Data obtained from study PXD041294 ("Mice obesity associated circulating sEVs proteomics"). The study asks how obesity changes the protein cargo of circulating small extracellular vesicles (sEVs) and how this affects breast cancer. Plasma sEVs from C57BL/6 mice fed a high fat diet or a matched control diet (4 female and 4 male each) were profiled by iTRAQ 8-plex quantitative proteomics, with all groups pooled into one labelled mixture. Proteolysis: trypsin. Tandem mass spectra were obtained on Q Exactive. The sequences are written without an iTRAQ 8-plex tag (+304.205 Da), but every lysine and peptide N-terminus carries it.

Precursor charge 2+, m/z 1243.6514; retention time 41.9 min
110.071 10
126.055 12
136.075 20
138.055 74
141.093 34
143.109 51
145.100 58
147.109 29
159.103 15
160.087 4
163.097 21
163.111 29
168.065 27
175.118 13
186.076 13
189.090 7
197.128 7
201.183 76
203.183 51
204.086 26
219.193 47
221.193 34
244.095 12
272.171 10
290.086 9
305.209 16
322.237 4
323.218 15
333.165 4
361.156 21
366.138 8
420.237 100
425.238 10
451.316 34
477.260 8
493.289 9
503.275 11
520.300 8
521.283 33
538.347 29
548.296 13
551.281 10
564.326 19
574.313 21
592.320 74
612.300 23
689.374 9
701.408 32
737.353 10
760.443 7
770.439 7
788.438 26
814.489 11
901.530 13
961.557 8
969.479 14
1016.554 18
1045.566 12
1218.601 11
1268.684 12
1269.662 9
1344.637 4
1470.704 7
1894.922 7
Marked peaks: 451.316: y1 | 538.347: y2 | 701.408: y3 | 814.489: y4 | 961.557: y5 | 1268.684: y8 | 420.237: b1 | 521.283: b2 | 592.320: b3 | 689.374: b4 | 788.438: b5 | 901.530: b6 | 1016.554: b7 | 1218.601: b9 | 503.275: b2-H2O | 574.313: b3-H2O | 770.439: b5-H2O | 1344.637: b11-H2O | 493.289: a2 | 564.326: a3 | 760.443: a5 | 425.238: int(PVLD) | 136.075: imm(Y) | 305.209: tag ion
Peptide: DTAPVLDSDGSYFIYSK, probability 99%
PTMs: only the fixed ones | Chemical formula: C99[13C]14H172N24[15N]2O36 | Error: +1.8 ppm | Intensity explained: 39% | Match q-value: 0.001